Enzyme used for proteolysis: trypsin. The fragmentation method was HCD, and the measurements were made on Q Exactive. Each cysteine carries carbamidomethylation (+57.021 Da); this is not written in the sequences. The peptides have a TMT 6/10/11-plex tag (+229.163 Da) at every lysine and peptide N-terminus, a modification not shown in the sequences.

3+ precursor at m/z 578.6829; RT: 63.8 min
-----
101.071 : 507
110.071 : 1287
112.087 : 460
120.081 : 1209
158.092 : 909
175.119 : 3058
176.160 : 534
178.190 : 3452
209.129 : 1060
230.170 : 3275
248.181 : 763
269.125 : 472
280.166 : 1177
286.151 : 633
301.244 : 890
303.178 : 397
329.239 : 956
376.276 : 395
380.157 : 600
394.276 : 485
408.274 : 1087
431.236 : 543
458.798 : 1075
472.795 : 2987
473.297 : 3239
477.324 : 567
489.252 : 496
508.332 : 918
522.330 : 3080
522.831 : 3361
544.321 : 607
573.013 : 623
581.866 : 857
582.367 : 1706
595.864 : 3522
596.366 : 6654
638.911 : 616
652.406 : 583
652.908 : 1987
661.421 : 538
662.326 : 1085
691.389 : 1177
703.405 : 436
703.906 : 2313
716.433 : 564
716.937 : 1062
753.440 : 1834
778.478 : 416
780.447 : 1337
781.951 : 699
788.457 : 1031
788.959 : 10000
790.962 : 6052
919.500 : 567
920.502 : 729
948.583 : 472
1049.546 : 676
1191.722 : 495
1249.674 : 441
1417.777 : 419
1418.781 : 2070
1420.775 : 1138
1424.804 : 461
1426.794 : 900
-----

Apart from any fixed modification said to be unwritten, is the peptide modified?
No, nothing to report.

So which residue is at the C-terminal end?
R, arginine.

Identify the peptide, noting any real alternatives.
1. VKEEVFIQQR (prob. 99%)

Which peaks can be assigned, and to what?
  175.12 y1
  303.18 y2
  431.24 y3
  544.32 y4
  691.39 y5
  919.50 y7
  703.41 y9^2+
  329.24 b1
  408.27 b3^2+
  472.80 b4^2+
  522.33 b5^2+
  595.86 b6^2+
  652.41 b7^2+
  716.43 b8^2+
  158.09 y1-17
  286.15 y2-17
  301.24 a1
  573.01 precursor-17^3+
  101.07 imm Q
  112.09 imm R-17
  120.08 imm F
  230.17 tag ion
  473.30 b4^2+ isotope
  522.83 b5^2+ isotope

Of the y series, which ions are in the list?
y1, y2, y3, y4, y5, y7 and y9.